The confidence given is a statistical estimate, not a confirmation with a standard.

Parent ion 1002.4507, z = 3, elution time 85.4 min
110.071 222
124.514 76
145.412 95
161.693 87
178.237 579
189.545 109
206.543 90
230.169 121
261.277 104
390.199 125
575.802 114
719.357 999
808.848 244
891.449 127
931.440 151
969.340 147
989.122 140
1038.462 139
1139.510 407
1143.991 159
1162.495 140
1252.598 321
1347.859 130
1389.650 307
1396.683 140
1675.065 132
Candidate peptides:
1. (+229.16)-C(+57.02)TLDPDAC(+57.02)HTTDHLTEQAVEFC(+57.02)R 90%
PTMs: a TMT 6/10/11-plex tag on the N-terminus, carbamidomethylation on C1, carbamidomethylation on C8 and carbamidomethylation on C22
Calculated mass: 3004.3316 Da
Mass error: -0.5 ppm
Cleavages seen: 8 of 22
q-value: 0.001
Protein's organism: Felis catus
Measured neutral mass: 3004.330 Da
Explained peaks:
immonium H 110.07
whole tag 230.17
b1 390.20
b4 719.36
b12^2 808.85
b6 931.44
y8 1038.46
y9 1139.51
y19^2 1143.99
b8 1162.50
y10 1252.60
y11 1389.65

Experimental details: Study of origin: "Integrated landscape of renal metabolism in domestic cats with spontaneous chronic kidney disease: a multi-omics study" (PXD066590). Organism: Felis catus. Conditions of this sample: material: kidney cortex. Digestion of the proteins employed trypsin. Source instrument: Orbitrap Fusion Lumos.